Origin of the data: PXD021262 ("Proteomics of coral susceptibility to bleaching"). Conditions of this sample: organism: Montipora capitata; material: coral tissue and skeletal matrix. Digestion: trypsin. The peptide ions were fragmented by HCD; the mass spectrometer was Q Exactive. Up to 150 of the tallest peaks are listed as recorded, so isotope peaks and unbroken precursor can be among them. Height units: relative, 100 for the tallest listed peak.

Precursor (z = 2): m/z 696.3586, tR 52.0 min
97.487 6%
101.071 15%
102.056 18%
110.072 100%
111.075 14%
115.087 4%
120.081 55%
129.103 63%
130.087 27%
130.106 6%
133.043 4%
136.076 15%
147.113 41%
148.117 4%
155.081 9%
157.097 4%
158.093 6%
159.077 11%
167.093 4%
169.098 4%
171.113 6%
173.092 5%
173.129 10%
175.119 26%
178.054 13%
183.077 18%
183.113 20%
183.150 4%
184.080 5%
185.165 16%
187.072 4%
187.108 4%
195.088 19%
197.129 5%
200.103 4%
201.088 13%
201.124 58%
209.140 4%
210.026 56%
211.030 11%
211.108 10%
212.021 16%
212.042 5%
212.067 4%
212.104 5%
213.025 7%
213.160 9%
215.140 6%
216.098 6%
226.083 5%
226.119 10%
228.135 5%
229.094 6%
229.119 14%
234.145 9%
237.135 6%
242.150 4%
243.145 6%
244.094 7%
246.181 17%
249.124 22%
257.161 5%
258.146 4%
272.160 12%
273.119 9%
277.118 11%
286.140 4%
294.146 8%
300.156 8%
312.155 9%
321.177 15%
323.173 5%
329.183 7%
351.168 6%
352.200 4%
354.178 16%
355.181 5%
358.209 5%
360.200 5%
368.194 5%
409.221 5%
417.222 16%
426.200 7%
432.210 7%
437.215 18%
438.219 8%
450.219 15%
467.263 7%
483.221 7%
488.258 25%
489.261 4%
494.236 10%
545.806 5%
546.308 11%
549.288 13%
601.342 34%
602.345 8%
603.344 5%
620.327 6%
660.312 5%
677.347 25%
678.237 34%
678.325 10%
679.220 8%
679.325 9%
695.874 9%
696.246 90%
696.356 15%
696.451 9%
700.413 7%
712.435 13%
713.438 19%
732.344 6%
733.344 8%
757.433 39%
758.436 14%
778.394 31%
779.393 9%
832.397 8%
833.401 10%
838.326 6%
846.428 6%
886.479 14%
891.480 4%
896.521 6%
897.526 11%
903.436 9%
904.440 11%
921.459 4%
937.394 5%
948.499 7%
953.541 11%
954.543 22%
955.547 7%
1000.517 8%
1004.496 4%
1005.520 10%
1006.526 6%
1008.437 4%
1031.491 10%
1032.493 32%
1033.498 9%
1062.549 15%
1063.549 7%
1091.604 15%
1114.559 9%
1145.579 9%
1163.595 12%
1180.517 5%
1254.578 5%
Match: EVTGGGLTGAVESSK - confident
Calculated monoisotopic mass: 1390.6940 Da; Precursor mass error: +6.2 ppm; Precursor neutral mass: 1390.703 Da
Peaks accounted for: 102.056 -> a1, 129.103 -> y1-18, 130.087 -> y1-17, 130.106 -> y1-18 M+1, 147.113 -> y1, 148.117 -> y1 M+1, 201.124 -> a2, 211.108 -> b2-18, 216.098 -> int. TGG, 228.135 -> int. GGL, 229.119 -> b2, 234.145 -> y2, 258.146 -> int. VTG, 272.160 -> int. GLT, 273.119 -> int. TGGG, 300.156 -> int. AVE, 312.155 -> b3-18, 321.177 -> y3, 329.183 -> int. GGLT, 426.200 -> b5-18, 432.210 -> y4-18, 450.219 -> y4, 483.221 -> b6-18, 549.288 -> y5, 620.327 -> y6, 677.347 -> y7, 696.356 -> p^2, 778.394 -> y8, 779.393 -> y8 M+1, 891.480 -> y9, 948.499 -> y10, 1005.520 -> y11, 1006.526 -> y11 M+1, 1062.549 -> y12, 1063.549 -> y12 M+1, 1145.579 -> y13-18, 1163.595 -> y13